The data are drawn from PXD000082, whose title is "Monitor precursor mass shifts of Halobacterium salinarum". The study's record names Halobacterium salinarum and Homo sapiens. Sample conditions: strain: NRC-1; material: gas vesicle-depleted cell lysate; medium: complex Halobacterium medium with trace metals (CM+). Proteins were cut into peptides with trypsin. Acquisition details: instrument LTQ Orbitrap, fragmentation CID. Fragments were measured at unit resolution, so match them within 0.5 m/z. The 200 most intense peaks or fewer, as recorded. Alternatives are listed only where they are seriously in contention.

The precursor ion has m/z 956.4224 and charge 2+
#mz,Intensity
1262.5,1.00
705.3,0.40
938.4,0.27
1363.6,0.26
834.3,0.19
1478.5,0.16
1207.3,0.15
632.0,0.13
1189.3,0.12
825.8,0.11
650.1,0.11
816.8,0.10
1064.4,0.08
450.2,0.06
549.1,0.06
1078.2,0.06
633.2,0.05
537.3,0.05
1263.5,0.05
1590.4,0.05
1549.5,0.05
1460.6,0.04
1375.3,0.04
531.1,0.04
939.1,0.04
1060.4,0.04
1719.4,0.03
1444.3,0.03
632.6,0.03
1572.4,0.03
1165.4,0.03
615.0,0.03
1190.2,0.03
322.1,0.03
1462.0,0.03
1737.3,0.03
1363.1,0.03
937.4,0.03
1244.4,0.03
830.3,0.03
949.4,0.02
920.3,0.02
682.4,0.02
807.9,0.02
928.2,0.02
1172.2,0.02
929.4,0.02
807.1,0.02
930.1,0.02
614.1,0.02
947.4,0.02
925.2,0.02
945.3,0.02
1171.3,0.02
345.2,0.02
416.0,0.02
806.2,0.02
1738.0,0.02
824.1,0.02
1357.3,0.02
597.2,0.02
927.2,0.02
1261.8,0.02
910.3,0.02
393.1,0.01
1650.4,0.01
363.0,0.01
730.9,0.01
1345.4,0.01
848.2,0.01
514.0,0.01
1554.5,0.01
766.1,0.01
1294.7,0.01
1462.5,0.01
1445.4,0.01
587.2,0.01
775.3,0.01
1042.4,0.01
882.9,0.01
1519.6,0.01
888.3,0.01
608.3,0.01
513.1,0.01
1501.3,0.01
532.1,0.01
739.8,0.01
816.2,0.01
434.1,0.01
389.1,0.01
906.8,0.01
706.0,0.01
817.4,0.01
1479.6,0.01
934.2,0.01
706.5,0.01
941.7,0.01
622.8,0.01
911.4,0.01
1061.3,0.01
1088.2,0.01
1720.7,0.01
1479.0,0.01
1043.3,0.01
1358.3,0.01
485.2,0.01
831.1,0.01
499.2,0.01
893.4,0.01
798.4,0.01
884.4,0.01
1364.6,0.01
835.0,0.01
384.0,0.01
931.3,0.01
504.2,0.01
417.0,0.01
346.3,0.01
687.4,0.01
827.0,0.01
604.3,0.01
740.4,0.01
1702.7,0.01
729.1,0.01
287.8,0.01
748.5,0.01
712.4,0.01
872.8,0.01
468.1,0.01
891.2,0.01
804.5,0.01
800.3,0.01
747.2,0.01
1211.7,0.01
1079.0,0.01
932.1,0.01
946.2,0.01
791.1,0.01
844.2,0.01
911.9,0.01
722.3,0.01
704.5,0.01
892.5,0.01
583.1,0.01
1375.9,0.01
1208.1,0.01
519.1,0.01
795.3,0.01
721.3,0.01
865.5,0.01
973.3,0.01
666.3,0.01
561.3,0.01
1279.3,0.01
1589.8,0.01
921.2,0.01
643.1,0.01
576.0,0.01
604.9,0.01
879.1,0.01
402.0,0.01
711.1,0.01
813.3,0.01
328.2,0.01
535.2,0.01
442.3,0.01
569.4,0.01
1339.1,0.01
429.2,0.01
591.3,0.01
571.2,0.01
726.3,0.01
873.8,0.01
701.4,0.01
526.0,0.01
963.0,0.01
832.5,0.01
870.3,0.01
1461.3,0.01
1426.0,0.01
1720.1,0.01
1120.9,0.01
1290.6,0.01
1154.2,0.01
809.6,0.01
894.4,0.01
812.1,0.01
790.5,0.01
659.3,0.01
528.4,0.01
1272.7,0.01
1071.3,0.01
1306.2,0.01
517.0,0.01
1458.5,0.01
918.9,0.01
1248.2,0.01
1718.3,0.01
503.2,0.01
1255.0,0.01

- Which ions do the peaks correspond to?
  1262.5 (y12), 705.3 (y7), 1363.6 (y13), 834.3 (y8), 1478.5 (y14), 1207.3 (b11), 632.0 (b6-H2O or y12 2+), 1189.3 (b11-H2O), 825.8 (y16 2+), 650.1 (b6), 816.8 (y16-H2O 2+), 1064.4 (y10), 450.2 (y4), 549.1 (b5), 1078.2 (b10), 537.3 (y5), 1263.5 (y12 isotope), 1590.4 (b16), 1549.5 (y15), 1460.6 (y14-H2O), 1375.3 (b13), 531.1 (b5-H2O), 1060.4 (b10-H2O), 1444.3 (b14-H2O), 1572.4 (b16-H2O), 1165.4 (y11), 322.1 (y2), 1244.4 (y12-H2O), 830.3 (b8-H2O), 949.4 (y9), 682.4 (y13 2+), 947.4 (prec-H2O 2+), 1445.4 (b14-H2O isotope), 1061.3 (b10-H2O isotope), 1364.6 (y13 isotope)

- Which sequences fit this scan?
  1. FNTADTPTDDEPASGAFR | 99%

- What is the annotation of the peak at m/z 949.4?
  Ion y9 is the peak at m/z 949.4: the last 9 residues (DEPASGAFR), charge 1+.

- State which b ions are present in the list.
  b5, b6, b10, b11, b13 and b16.